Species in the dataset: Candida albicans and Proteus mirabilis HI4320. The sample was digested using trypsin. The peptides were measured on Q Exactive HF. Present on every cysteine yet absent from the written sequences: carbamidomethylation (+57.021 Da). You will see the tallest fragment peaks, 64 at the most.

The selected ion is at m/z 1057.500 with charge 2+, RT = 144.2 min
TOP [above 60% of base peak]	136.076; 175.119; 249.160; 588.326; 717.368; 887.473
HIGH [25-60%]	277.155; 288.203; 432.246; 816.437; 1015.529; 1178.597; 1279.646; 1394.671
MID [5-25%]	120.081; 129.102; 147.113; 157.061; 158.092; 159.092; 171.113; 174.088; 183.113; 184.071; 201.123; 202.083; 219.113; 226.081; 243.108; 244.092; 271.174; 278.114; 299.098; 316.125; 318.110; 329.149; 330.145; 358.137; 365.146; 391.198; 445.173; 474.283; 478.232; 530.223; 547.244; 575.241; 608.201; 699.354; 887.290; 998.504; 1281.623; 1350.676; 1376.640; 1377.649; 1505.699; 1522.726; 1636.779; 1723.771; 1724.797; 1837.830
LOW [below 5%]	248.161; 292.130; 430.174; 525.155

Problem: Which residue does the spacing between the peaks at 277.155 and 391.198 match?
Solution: Spacing 114.043 -> asparagine (N), residue mass 114.043.

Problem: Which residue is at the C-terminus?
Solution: Arginine (R)

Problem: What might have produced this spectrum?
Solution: LYNSNQDTYQAVENWLR, secure, 99%

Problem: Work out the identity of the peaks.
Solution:
y1	175.119
y2	288.203
y3	474.283
y4	588.326
y5	717.368
y6	816.437
y7	887.473
y8	1015.529
y9	1178.597
y10	1279.646
y11	1394.671
y12	1522.726
y13	1636.779
y15	1837.830
b2	277.155
b3	391.198
b4	478.232
y1-NH3	158.092
y2-NH3	271.174
y5-H2O	699.354
y8-NH3	998.504
y11-NH3	1377.649
y12-NH3	1505.699
b5-NH3	575.241
a2	249.160
int(AV)	171.113
int(NS-CO)	174.088
int(NS-H2O)	184.071
int(NS)	202.083
int(NQ)	243.108
int(QD)	244.092
int(YN)	278.114
int(YQ)	292.130
int(NSN)	316.125
int(NQD)	358.137
int(YNS)	365.146
int(ENW)	430.174
Y immonium	136.076
W immonium	159.092

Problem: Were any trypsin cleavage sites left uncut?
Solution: Count: 0.